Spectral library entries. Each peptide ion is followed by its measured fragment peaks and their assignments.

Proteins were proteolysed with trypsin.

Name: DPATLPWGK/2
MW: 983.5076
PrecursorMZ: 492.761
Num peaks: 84
102.056 7
103.133 2
110.071 38
116.069 3
120.081 95
129.100 54
130.070 21
133.061 4
136.077 22
147.111 18 y1
156.090 31
159.090 8 immonium W
166.072 9
169.106 10
171.109 8
175.111 30
181.110 7
183.103 11
185.101 35
187.119 11
192.077 7
197.129 4
199.136 3
201.124 5
201.135 5
204.135 12 y2
207.113 2
209.106 29
213.094 22
215.140 3
217.104 16
221.119 4
224.104 3
234.124 49
237.133 4
245.097 9
249.130 8
249.135 4
253.136 3
256.145 6
258.146 2
260.182 6
262.118 9
266.115 3 b3-H2O
268.167 3
281.186 11
284.136 14
285.183 7
288.170 9
290.110 3
291.128 7
301.128 4
303.145 10
322.188 9
334.138 3
363.170 3
367.163 8 b4-H2O
390.213 11 y3
400.220 6
411.188 5
418.209 8
428.234 14
446.228 12
469.252 6
475.240 13
487.267 64 y4
564.301 8
600.356 14 y5
621.333 56
701.399 21 y6
704.369 6
722.383 100
732.370 6
739.395 4
754.427 4 y7-H2O
766.404 12
772.437 27 y7
775.351 5
818.449 5
851.472 8 y8-H2O
869.455 8
869.509 23
879.437 28
947.439 8
Chance of being right: 99%

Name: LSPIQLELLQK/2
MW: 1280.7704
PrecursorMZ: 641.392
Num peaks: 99
102.054 9 immonium E
110.071 21
120.081 100
129.100 67
130.078 13
136.075 20
141.102 5
147.113 27 y1
157.119 9
159.088 17
169.116 13
171.092 5
173.130 28 a2
175.119 10
183.147 69
186.123 27
187.114 11
197.128 12
199.174 40
201.117 18
211.139 26
215.138 32
227.167 24
230.088 7
233.163 79
235.105 4
243.134 31
249.125 9
253.128 5
253.166 5
255.137 8
258.145 11 y2-NH3
261.154 37
263.138 15
267.241 4
270.146 4
275.171 8 y2
280.158 11
285.201 7
300.155 4
332.197 4
339.199 22
356.218 18
371.189 5
376.710 4
388.254 9 y3
402.198 5
415.196 4
444.280 29
452.286 6
459.228 6
469.740 6
477.239 10
484.272 12
486.200 13
495.245 9
501.328 14
505.228 11
516.241 9
523.243 19
531.256 12
535.289 7
541.322 42
547.340 6
551.240 38
559.252 15
569.265 9
571.295 10
577.302 9
581.325 10
587.248 12
595.318 11
599.282 10
605.304 7
617.301 10
630.383 17 y5
663.321 12
669.377 9
685.427 20
694.412 14
712.377 6
719.365 7
735.425 33
743.464 36 y6
813.482 22
823.449 9
834.495 15
853.504 30 y7-H2O
871.526 73 y7
913.463 6
931.440 37
949.523 22
984.611 30 y8
1002.546 7
1020.558 62
1025.496 22
1069.558 11
1081.654 23 y9
1168.674 8
Chance of being right: 99%

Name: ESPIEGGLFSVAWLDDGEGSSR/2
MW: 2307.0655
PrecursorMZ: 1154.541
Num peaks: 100
101.071 6
110.071 11
120.081 18 immonium F
126.054 7
129.102 28
136.076 11
138.055 13
147.102 12
157.133 5
159.092 5 immonium W
168.068 7
171.112 5 GL internal
174.159 25
183.149 33 PI-CO internal
199.117 8
201.110 8
204.086 14
211.143 19 PI internal
213.105 7
223.108 27
229.140 10
242.150 11
244.130 16
251.103 34
260.192 6
296.124 18 b3-H2O
314.150 7
322.140 44
327.220 6
340.186 26 PIE internal
342.149 8
379.163 8
381.214 10
397.209 10 PIEG internal
406.197 19
409.210 9 b4-H2O
427.219 9 b4
454.232 7 PIEGG internal
471.192 22
474.235 10
492.242 9
502.324 8
542.250 6
556.262 6 b5
567.313 11 PIEGGL internal
570.239 16
592.269 46 y6
613.284 6 b6
625.331 6
633.310 6
652.298 17 b7-H2O
670.309 10 b7
683.326 12
694.377 7
707.295 33 y7
714.379 8
743.370 6
747.361 10
765.377 12 b8-H2O
783.389 22 b8
801.415 7
812.363 24
822.327 36 y8
904.435 6
925.452 18
930.457 13 b9
935.406 53 y9
955.427 21
962.468 8
965.419 19
971.505 9
973.454 7
981.449 12
983.431 39
990.481 7
1000.439 19
1011.421 35
1026.476 11
1029.433 23
1037.508 12 y20-H2O++
1041.506 8
1044.495 13
1050.525 8
1062.493 10
1082.523 7
1090.543 8
1104.574 8
1121.490 71 y10
1123.097 21
1145.556 8
1184.640 57
1192.526 100 y11
1264.614 38
1291.600 30 y12
1335.663 16
1378.623 75 y13
1525.695 58 y14
1695.815 14 y16
1752.811 31 y17
2091.991 25 y20
Chance of being right: 99%

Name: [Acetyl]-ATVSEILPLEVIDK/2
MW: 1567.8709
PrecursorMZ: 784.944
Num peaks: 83
102.055 1 immonium E
110.071 3
120.081 7
130.083 2
136.075 19
143.117 1
147.113 6 y1
155.106 2
159.103 2
169.097 3
171.112 5
173.128 8 TV-CO internal
183.139 4
187.108 6 a2
193.096 1
197.093 21 b2-H2O
199.140 2
201.123 4 TV internal
211.144 4 LP internal
215.103 33 b2
217.080 4 SE internal
221.093 3
225.161 2
227.174 2 IL internal
229.118 2 EV internal
233.165 2
235.145 2
239.104 2
244.114 3
262.140 8 y2
268.166 14
270.163 15
283.145 5
286.176 8 a3
288.154 4 TVS internal
294.180 2
296.161 39 b3-H2O
303.203 2
311.140 3
314.171 40 b3
320.160 3
330.166 7 SEI internal
334.178 4
340.187 20 PLE internal
365.182 7
375.215 10
383.193 31 b4-H2O
399.189 2
401.202 10 b4
411.265 4
439.256 27 PLEV internal
443.252 3 SEIL internal
453.271 5 EILP internal
474.293 12 y4
503.287 5
512.235 43 b5-H2O
524.347 6
530.246 13 b5
552.338 19 PLEVI internal
585.318 5 y5-H2O
603.335 9 y5
625.294 3
643.331 10 b6
665.425 8
667.366 13 PLEVID internal
780.453 5
795.459 4 y7-H2O
813.471 100 y7
859.455 12
881.501 4
884.504 2
926.555 53 y8
990.493 19
997.579 3
1039.638 29 y9
1126.625 4
1137.560 19
1168.680 14 y10
1255.714 46 y11
1263.679 7
1300.627 10
1906.002 7
2019.092 5
Chance of being right: 99%